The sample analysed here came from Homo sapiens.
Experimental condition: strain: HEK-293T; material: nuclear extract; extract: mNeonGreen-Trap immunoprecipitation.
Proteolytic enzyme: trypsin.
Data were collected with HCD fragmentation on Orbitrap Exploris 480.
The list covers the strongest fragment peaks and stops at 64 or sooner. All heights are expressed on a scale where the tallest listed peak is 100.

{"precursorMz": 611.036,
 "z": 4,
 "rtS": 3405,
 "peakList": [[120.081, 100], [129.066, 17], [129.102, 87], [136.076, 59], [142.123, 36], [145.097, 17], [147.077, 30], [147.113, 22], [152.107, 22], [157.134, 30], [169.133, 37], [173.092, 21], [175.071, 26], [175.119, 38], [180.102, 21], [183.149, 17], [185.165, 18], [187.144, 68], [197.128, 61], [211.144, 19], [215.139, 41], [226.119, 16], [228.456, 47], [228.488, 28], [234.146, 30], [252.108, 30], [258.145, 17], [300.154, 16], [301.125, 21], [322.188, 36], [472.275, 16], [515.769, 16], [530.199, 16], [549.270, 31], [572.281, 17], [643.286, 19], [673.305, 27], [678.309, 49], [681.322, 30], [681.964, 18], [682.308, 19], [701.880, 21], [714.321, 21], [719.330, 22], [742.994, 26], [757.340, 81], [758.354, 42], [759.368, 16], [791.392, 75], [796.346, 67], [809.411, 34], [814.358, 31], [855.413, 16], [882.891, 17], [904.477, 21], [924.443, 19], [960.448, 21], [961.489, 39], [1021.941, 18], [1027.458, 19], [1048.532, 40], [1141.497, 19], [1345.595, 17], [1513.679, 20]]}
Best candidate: LTALDYHNPAGFNCKDETEFR - confident
Modified residues: none
Elemental formula: C107H157N29O35S
Calculated mass: 2440.1118 Da
Matched intensity: 50%
From protein: RNA transcription, translation and transport factor protein (RTRAF, Q9Y224)
Protein's organism: Homo sapiens
Observed mass: 2440.115 Da
Residues the ladder does not order: L1-T2, P9-A10, G11-F12, E17-T18
Peak identities: 120.081: imm. F; 129.066: internal AG; 136.076: imm. Y; 145.097: internal TA-CO; 173.092: internal TA; 175.119: y(1); 187.144: a(2); 197.128: b(2)-H2O; 215.139: b(2); 226.119: y(3)^2; 252.108: internal HN; 300.154: internal ALD; 322.188: y(2); 530.199: internal DYHN; 549.270: b(15)^3; 643.286: y(16)^3; 673.305: y(11)^2; 681.322: y(5); 719.330: y(18)^3; 742.994: y(19)^3; 757.340: y(13)^2; 796.346: y(6); 814.358: y(14)^2; 882.891: y(15)^2; 924.443: y(7); 1021.941: y(17)^2; 1027.458: y(8); 1141.497: y(9); 1345.595: y(11); 1513.679: y(13)
Apparently also in the isolation window: SSSGLLEWESK (2+, m/z 611.80): 147.113: y(1); 175.071: b(2); 234.146: y(2); 678.309: y(5); 791.392: y(6); 904.477: y(7); 1048.532: y(9)